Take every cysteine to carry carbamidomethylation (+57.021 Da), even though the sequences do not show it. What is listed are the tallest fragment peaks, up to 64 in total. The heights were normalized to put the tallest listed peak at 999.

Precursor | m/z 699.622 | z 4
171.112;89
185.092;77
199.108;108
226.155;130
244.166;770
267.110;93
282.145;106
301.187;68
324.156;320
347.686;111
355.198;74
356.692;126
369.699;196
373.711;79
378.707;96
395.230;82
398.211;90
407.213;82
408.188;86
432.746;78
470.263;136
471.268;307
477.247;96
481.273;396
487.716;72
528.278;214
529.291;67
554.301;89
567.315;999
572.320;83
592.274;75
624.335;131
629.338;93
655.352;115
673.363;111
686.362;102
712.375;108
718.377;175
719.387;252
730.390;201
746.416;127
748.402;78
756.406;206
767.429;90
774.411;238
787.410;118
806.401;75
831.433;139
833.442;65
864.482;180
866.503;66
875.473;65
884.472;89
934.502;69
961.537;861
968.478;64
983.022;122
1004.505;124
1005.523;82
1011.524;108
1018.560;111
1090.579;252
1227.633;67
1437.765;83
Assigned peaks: -
Possible sequences: no reliable match
Observed mass: 2794.459 Da

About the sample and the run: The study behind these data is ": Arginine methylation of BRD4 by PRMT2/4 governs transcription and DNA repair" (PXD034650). The specimen is from Homo sapiens. The study asks how PRMT2/4-mediated arginine methylation regulates BRD4 in transcription and DNA repair. Myc-BRD4 expressed in HEK293T cells was immunoprecipitated, gel-separated and digested to map arginine methylation sites by LC-MS/MS. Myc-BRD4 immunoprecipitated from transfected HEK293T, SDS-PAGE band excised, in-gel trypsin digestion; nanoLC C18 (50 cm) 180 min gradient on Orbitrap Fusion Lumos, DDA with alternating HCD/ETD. Sample details: strain: HEK293T; material: Myc-BRD4 immunoprecipitate gel band; genotype: overexpression of Myc-BRD4. Proteolytic enzyme: trypsin. For these measurements the instrument was Orbitrap Fusion Lumos and fragmentation was done by HCD.